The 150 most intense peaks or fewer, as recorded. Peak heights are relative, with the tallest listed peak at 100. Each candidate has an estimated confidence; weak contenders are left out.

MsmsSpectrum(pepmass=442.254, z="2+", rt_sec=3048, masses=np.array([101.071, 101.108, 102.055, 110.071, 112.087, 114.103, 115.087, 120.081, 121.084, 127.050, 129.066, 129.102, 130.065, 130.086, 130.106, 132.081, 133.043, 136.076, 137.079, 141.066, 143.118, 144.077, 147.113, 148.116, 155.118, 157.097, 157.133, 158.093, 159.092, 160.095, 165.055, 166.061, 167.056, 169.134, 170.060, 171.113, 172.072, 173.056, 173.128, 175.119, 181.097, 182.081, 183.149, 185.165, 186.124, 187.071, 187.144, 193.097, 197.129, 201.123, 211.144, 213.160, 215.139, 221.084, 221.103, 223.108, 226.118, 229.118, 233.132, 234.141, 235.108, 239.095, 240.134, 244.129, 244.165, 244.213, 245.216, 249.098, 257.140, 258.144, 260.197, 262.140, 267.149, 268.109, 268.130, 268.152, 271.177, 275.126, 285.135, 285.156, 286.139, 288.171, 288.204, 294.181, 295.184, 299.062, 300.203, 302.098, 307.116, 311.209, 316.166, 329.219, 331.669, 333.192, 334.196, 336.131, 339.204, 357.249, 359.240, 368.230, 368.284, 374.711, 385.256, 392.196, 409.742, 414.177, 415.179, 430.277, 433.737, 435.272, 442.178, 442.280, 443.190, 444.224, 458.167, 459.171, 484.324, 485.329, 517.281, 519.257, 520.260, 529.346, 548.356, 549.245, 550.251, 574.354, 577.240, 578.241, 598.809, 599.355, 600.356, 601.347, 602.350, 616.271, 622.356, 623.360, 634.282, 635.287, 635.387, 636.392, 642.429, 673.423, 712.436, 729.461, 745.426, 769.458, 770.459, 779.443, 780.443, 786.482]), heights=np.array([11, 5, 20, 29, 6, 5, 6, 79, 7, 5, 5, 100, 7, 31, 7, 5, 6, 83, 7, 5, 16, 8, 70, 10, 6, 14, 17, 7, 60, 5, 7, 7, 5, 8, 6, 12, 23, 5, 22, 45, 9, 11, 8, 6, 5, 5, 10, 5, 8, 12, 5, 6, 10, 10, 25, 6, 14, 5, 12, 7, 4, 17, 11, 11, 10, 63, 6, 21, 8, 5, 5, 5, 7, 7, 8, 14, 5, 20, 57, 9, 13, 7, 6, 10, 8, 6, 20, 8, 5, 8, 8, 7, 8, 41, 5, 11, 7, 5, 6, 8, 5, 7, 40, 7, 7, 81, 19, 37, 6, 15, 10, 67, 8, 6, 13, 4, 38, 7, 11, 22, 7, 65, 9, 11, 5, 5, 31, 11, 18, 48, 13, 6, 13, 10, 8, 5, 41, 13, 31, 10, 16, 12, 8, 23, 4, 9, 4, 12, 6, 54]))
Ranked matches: {"NGLDVPLR": "90%"}
Chemical formula: C38H66N12O12
Calculated mass: 882.4923 Da
Matched intensity: 13%
Bonds covered: 7 of 7
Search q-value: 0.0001
Protein's organism: Entamoeba histolytica
Measured neutral mass: 882.493 Da
Annotated peaks: 112.087 (imm R-NH3), 144.077 (a2), 158.093 (y1-NH3), 172.072 (b2), 175.119 (y1), 267.149 (b3-H2O), 268.130 (b3-NH3), 271.177 (y2-NH3), 285.156 (b3), 288.204 (y2), 368.230 (y3-NH3), 385.256 (y3), 433.737 (parent-NH3++), 484.324 (y4), 485.329 (y4 iso1), 599.355 (y5), 600.356 (y5 iso1), 712.436 (y6), 769.458 (y7), 770.459 (y7 iso1)
Likely also present: FHEYIDGEWK, 3+, precursor 441.87. Ions: 147.113 (y1), 285.135 (b2), 333.192 (y2), 414.177 (b3), 519.257 (y4), 577.240 (b4), 634.282 (y5)

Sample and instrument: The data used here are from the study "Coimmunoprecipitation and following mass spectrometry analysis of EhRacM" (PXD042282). Sample origin: Entamoeba histolytica HM-1:IMSS. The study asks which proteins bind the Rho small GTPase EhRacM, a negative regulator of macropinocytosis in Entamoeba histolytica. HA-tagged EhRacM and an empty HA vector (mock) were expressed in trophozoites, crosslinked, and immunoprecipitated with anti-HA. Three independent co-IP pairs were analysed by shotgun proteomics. Sample conditions: strain: HM-1:IMSS; material: trophozoites; genotype: HA-EhRacM overexpression; treatment: DSP crosslinking; medium: BIS medium; extract: anti-HA co-immunoprecipitation eluate. The protease here was trypsin. MS instrument: Orbitrap Fusion Lumos.